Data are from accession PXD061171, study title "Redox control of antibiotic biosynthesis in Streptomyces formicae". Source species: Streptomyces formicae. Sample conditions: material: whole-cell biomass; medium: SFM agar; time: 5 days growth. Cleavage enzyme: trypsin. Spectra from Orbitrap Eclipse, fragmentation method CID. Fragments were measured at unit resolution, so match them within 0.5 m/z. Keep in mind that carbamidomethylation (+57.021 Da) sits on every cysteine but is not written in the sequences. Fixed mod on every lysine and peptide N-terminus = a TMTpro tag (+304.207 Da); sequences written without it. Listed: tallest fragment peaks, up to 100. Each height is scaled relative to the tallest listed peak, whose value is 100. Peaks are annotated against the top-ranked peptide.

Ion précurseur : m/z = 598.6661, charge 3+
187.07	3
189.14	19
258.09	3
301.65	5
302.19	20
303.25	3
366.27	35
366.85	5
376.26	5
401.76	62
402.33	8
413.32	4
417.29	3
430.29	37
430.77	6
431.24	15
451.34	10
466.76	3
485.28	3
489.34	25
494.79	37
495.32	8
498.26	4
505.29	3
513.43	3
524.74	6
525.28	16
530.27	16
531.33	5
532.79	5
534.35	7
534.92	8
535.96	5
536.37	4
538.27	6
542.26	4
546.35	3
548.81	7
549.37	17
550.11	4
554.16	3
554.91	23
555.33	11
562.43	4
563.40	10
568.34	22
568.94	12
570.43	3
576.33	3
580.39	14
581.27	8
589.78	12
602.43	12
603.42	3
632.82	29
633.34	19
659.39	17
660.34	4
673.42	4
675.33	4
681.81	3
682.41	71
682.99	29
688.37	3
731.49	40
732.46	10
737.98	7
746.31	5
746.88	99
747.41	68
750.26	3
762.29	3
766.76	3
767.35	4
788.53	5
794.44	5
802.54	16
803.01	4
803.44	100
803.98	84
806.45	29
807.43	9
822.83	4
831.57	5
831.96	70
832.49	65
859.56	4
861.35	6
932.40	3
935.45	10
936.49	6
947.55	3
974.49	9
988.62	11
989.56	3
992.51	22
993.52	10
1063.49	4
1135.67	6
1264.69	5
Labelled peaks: 189.14 (y2), 302.19 (y3), 366.27 (b4²⁺), 376.26 (b1), 401.76 (b5²⁺), 413.32 (y4-H2O), 430.29 (b6²⁺), 431.24 (y4), 489.34 (b2), 494.79 (b7²⁺), 530.27 (y5), 531.33 (y5+i), 568.34 (b8²⁺), 602.43 (b3), 603.42 (b3+i), 632.82 (b9²⁺), 659.39 (y6), 660.34 (y6+i), 682.41 (b10²⁺), 731.49 (b4), 732.46 (b4+i), 746.88 (b11²⁺), 802.54 (b5), 803.44 (b12²⁺), 806.45 (y7), 807.43 (y7+i), 831.96 (b13²⁺), 859.56 (b6), 935.45 (y8), 936.49 (y8+i), 974.49 (y9-H2O), 988.62 (b7), 989.56 (b7+i), 992.51 (y9), 993.52 (y9+i), 1063.49 (y10), 1135.67 (b8), 1264.69 (b9)
Peptide matches:
1. AILEAGEFEVELGL 0.90
Mods: only the fixed ones
Formula: C76[13C]7H133N15[15N]2O26
Calculated monoisotopic mass: 1792.9783 Da
Precursor error: -1.0 ppm
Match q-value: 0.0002
Neutral mass: 1792.976 Da
Order not fixed by the main ion series: none